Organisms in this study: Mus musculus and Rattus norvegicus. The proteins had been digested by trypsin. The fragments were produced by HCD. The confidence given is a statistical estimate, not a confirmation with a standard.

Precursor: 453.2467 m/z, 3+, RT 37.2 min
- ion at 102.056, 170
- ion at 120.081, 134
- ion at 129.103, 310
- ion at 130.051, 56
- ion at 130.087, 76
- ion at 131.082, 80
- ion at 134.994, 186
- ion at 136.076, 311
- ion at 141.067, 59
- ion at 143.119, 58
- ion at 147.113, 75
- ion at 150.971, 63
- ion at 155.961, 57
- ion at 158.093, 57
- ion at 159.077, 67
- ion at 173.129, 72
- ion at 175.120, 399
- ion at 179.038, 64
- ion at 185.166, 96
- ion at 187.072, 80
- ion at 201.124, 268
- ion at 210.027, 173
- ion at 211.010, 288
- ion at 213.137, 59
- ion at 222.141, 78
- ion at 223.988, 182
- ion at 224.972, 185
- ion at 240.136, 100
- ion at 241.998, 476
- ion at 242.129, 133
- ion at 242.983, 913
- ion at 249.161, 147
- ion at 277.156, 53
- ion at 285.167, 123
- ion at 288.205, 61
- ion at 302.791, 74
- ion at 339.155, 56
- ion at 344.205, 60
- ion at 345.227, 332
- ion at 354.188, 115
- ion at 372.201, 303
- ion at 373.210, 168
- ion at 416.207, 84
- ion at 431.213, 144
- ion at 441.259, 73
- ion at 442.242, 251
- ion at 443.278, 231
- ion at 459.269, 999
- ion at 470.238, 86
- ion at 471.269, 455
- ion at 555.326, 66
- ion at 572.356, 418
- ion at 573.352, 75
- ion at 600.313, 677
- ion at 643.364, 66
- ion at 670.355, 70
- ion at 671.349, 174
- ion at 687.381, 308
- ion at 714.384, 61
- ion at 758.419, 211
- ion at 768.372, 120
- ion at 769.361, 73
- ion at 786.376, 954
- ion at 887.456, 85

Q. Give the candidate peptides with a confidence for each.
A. RQSVEADINGLR (high, 99%)

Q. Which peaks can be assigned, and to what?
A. 459.269 [y4], 786.376 [b7], 600.313 [b5], 471.269 [b4], 572.356 [y5], 175.120 [y1], 345.227 [y3], 687.381 [y6], 372.201 [b3], 442.242 [y4-NH3], 443.278 [a4], 758.419 [y7], 671.349 [b6], 102.056 [Imm-E], 285.167 [b2], 768.372 [b7-H2O], 354.188 [b3-H2O], 887.456 [y8], 187.072 [AD internal], 441.259 [y4-H2O], 670.355 [y6-NH3], 159.077 [AD-CO internal], 555.326 [y5-NH3], 288.205 [y2], 344.205 [a3], 158.093 [y1-NH3]

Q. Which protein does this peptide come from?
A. Keratin, type I cytoskeletal 10 (Krt10, P02535, Mus musculus), residues 243 to 254 (shared; other genes: 4).

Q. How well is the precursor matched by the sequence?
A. Calculated m/z 453.2443 implies an error of +5.4 ppm.

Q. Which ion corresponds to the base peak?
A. The ion at m/z 459.269 is y4, corresponding to the last 4 residues (NGLR), charge 1+.

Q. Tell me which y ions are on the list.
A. y1, y2, y3, y4, y5, y6, y7 and y8.